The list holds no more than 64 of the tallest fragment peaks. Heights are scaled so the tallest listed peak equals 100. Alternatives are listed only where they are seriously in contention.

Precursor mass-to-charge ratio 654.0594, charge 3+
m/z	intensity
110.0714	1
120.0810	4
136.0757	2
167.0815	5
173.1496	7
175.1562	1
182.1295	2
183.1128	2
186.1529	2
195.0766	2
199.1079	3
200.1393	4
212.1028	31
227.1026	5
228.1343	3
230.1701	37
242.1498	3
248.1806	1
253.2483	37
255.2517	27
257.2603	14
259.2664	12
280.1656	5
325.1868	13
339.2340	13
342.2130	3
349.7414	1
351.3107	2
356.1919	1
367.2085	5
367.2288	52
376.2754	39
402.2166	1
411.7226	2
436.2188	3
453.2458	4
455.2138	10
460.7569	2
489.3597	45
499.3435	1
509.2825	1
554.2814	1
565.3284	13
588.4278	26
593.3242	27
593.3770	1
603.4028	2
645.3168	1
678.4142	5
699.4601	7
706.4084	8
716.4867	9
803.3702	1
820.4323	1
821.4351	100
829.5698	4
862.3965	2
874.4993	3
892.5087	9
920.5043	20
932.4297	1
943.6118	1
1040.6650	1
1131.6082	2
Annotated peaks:
mz,ion
110.0714,H immonium
199.1079,internal PE-CO
200.1393,internal NL-CO
212.1028,internal PN
227.1026,internal PE
228.1343,internal NL
230.1701,intact tag
242.1498,internal LQ
325.1868,internal PNL
339.2340,a1
356.1919,internal NLQ
367.2288,b1
376.2754,y1
402.2166,b5-H2O^2
453.2458,internal PNLQ
455.2138,internal PEID
460.7569,b6^2
489.3597,y2
509.2825,b7^2
554.2814,internal PEIDV
565.3284,a3
588.4278,y3
593.3242,b3
678.4142,a4
699.4601,y4-NH3
706.4084,b4
716.4867,y4
821.4351,b5
829.5698,y5
892.5087,a6
920.5043,b6
943.6118,y6
1040.6650,y7
1131.6082,b8
Candidate: [+229.1629]-HPEIDVPNLQVIK[+229.1629] (confidence 99%)
Theoretical neutral mass: 1959.1559 Da
Error: +0.2 ppm
Matched intensity: 77%
Precursor neutral mass: 1959.156 Da
Residues whose order the peaks leave open: P2-E3

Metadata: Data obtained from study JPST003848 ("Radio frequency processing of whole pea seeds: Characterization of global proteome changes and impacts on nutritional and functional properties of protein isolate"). Species of origin: Lathyrus oleraceus subsp. oleraceus. Recorded for this sample: material: seed protein isolate. The enzyme used for digestion was trypsin. Measurements were performed with Q Exactive as the instrument.